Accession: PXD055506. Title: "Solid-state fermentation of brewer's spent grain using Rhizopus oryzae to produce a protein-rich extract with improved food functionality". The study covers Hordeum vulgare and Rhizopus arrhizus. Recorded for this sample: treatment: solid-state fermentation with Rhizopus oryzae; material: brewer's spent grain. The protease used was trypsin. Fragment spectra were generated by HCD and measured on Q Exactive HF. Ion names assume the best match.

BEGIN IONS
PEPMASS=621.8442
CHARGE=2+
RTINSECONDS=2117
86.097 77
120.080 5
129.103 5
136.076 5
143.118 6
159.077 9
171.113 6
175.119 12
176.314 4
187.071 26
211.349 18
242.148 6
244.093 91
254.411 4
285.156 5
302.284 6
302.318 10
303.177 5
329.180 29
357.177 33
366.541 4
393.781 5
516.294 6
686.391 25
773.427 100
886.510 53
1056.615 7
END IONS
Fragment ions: y1 +R (175.119), y2 +Q (303.177), y4 +NV (516.294), y6 +GL (686.391), y7 +S (773.427), y8 +I (886.510), y10 +GL (1056.615), b2 +DA (187.071), b3 +G (244.093), b4 +L (357.177), a2 (159.077), a4 (329.180), internal-GL-CO (143.118), internal-GL (171.113), internal-AGL (242.148), internal-GLN (285.156), Imm-L/I (86.097)
Assignment: DAGLISGLNVQR
Probability correct: 0.99
Lower-ranked matches: -
Mods: none
Mass error: +0.8 ppm
Explained intensity: 88%
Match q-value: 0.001
Observed mass: 1241.674 Da
Residues whose order the peaks leave open: D1-A2, G7-L8, N9-V10